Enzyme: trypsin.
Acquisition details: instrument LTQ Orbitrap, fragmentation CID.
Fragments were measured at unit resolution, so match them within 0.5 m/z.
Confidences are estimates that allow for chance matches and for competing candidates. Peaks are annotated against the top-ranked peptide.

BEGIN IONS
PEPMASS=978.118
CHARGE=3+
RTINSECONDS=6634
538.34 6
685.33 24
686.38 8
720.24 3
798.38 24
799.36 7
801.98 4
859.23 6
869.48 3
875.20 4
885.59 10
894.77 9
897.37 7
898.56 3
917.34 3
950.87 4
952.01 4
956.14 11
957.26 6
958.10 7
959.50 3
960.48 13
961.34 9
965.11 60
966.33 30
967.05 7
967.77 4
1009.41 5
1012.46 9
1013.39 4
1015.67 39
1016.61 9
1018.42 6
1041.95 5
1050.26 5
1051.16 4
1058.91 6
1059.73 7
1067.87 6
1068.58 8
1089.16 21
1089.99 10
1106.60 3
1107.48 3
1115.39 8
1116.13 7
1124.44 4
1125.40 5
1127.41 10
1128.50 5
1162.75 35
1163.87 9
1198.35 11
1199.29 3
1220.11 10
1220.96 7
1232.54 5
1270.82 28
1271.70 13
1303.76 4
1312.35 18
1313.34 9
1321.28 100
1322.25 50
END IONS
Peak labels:
- 538.34: y4
- 685.33: y5
- 686.38: y5 isotope
- 798.38: y6
- 799.36: y6 isotope
- 894.77: b15-H2O^2+ or b15-NH3^2+
- 897.37: y7
- 898.56: y7 isotope
- 956.14: y16-H2O^2+
- 965.11: y16^2+
- 1012.46: y8
- 1013.39: y8 isotope
- 1015.67: y17^2+
- 1018.42: b17^2+
- 1067.87: b18^2+
- 1089.16: y18^2+
- 1124.44: b19^2+
- 1127.41: y9
- 1128.50: y9 isotope
- 1162.75: y19^2+
- 1198.35: y10 or b20^2+
- 1220.11: y20^2+
- 1270.82: y21^2+
- 1312.35: y11 or y22-H2O^2+
- 1321.28: y22^2+
Call: YQTTDFFTPTRDFNADDVIFSFER
Confidence: 0.99
Mods: none
Formula: C134H186N32O43
Monoisotopic mass: 2931.3352 Da
Observed mass: 2931.332 Da